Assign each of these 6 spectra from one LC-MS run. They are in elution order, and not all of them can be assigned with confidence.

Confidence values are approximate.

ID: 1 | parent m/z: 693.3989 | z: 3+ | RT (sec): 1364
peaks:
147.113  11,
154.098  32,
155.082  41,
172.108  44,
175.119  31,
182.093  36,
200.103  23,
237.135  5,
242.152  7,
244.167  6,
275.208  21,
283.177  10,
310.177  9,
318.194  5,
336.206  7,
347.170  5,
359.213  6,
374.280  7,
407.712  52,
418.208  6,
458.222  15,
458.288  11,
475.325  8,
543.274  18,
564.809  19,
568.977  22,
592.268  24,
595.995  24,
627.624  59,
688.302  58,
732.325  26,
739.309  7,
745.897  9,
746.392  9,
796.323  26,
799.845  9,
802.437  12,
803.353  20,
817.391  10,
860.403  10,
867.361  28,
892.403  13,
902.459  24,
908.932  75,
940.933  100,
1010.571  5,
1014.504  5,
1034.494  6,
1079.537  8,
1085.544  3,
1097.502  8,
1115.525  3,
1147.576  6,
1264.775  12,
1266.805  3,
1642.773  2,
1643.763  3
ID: no peptide assigned

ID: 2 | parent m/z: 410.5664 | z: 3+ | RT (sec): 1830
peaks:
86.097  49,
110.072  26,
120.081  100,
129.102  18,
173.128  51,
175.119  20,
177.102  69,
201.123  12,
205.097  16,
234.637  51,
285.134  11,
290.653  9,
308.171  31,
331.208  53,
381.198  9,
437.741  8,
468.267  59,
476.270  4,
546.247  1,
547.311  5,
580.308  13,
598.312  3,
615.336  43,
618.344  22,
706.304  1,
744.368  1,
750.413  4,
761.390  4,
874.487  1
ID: no peptide assigned

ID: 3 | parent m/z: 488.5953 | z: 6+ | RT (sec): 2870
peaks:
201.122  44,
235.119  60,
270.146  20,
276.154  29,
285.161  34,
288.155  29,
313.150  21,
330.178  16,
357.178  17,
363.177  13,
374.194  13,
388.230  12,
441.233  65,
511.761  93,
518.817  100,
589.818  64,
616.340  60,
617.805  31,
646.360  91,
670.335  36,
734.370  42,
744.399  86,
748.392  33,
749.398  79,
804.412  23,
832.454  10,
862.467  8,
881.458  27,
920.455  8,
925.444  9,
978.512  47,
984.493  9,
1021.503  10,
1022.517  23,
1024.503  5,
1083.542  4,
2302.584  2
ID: unidentified

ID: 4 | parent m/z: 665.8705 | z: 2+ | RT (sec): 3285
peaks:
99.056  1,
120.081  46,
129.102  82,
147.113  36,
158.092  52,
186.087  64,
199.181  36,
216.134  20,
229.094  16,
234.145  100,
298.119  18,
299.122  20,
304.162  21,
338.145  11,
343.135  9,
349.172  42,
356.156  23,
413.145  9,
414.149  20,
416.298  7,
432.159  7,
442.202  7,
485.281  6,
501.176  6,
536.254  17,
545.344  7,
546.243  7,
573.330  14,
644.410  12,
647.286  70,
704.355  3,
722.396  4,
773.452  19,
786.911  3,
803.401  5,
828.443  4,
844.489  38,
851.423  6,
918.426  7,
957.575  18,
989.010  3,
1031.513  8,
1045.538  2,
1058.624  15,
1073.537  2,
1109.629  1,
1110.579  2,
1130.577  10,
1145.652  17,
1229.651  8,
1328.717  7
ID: no confident match

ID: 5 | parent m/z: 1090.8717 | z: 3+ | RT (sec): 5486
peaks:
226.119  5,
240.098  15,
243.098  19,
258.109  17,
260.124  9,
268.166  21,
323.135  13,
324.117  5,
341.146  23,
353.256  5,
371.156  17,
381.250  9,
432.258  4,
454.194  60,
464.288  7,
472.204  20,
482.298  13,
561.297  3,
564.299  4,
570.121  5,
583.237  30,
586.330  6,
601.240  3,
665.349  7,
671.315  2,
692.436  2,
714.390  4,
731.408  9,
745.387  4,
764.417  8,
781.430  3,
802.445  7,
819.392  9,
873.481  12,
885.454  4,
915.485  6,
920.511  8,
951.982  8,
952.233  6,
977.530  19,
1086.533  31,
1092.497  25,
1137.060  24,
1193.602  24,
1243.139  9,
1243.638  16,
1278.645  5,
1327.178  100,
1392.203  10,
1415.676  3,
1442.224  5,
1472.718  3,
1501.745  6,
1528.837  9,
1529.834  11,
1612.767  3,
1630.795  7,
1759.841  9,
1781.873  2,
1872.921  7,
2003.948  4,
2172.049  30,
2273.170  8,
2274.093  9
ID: no confident match

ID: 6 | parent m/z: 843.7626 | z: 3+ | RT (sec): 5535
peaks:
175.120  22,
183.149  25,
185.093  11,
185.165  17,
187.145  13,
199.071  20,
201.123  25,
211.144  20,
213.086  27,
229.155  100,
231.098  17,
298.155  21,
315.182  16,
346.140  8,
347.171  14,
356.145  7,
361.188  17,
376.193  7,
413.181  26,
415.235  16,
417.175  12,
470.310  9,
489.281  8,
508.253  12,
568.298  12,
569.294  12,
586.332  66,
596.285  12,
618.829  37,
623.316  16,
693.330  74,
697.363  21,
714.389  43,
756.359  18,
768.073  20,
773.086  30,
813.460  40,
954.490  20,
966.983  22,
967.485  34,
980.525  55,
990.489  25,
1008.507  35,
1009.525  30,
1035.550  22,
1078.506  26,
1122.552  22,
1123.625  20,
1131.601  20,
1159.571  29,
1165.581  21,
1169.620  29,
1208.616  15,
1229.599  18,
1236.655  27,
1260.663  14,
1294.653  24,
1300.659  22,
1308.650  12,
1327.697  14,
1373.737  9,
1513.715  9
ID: no reliable match

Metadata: Biological source: Mus musculus. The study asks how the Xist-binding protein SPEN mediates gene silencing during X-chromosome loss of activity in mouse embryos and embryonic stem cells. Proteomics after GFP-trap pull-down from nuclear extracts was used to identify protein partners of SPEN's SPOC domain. Conditions of this sample: material: nuclear extract; extract: GFP-trap immunoprecipitate. The sample was digested using trypsin. Mass spectrometer Q Exactive HF-X, fragmentation HCD.